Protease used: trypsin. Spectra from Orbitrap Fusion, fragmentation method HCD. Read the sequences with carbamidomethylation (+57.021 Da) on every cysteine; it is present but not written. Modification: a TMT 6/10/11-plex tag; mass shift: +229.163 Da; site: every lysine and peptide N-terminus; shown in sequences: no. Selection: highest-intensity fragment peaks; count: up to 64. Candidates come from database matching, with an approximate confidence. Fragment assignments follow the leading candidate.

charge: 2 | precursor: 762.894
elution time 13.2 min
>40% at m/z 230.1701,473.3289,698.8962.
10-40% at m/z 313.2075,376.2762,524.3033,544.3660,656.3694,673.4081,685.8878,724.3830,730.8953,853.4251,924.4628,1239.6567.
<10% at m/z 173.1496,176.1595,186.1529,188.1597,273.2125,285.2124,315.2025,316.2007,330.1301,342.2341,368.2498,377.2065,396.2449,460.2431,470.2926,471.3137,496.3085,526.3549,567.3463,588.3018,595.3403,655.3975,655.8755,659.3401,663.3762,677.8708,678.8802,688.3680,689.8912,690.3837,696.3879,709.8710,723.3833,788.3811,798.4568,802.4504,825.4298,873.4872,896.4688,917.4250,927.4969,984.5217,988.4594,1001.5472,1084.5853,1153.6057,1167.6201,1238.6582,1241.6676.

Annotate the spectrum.
376.28 y1, 473.33 y2, 544.37 y3, 673.41 y4, 802.45 y5, 873.49 y6, 1001.55 y7, 377.21 b1, 526.35 y3-H2O, 655.40 y4-H2O, 984.52 y7-NH3, 1084.59 y8-CH4SO, 460.24 b2-CH4SO, 588.30 b3-CH4SO, 659.34 b4-CH4SO, 788.38 b5-CH4SO, 917.43 b6-CH4SO, 988.46 b7-CH4SO, 730.90 precursor-CH4SO²⁺, 330.13 int. AEE, 230.17 cleaved tag

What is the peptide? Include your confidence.
M[Oxidation]M[Oxidation]QAEEAPK - near certain, 99%